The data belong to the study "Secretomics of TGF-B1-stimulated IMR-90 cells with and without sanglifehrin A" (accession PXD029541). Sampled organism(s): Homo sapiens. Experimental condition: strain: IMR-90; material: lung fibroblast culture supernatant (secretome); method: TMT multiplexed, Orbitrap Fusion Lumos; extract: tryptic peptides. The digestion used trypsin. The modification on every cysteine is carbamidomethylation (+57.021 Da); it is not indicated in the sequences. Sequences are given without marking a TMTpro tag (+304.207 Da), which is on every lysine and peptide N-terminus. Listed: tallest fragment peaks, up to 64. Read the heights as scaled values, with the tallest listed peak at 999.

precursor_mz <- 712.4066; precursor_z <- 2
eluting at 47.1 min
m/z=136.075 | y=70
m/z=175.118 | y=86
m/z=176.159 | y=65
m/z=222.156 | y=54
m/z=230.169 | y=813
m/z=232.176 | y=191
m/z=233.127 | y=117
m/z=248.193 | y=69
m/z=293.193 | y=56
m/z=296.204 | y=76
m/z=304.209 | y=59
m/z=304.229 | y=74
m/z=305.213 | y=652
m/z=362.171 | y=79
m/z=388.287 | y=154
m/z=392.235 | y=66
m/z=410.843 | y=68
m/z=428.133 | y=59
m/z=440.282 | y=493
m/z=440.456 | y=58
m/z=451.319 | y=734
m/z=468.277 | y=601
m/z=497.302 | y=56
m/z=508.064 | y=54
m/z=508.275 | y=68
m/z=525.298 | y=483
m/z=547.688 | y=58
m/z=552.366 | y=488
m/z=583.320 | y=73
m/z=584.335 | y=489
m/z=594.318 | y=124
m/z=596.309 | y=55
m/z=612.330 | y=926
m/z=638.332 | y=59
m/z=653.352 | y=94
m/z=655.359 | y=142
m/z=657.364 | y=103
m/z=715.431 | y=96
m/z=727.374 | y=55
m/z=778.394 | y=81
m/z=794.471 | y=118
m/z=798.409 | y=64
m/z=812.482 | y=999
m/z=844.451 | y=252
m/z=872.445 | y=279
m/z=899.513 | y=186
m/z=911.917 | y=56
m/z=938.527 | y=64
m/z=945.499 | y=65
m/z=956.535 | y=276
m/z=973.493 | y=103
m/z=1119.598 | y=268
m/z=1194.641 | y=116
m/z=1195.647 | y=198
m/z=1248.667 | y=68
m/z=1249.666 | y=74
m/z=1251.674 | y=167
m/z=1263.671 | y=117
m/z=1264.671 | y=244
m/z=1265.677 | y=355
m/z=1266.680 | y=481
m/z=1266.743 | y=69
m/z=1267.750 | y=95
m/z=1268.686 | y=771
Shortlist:
- YGSPYTK - 0.99
Elemental formula: C54[13C]14H104N10[15N]4O18 | Calculated mass: 1422.8004 Da | Bond coverage: 6 of 6 | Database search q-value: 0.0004 | Protein: Growth arrest-specific protein 6 (GAS6, Q14393) | Location: 99-105 | Protein's organism: Homo sapiens | Neutral mass: 1422.799 Da | Stretches of unproven order: none
Fragment annotation:
m/z 812.482: y4
m/z 612.330: b3
m/z 451.319: y1
m/z 305.213: whole tag
m/z 468.277: b1
m/z 440.282: a1
m/z 584.335: a3
m/z 552.366: y2
m/z 525.298: b2
m/z 872.445: b5
m/z 956.535: y6
m/z 844.451: a5
m/z 899.513: y5
m/z 594.318: b3-18
m/z 794.471: y4-18
m/z 973.493: b6
m/z 715.431: y3
m/z 362.171: internal PYT
m/z 136.075: immonium Y
m/z 945.499: a6
m/z 938.527: y6-18
m/z 497.302: a2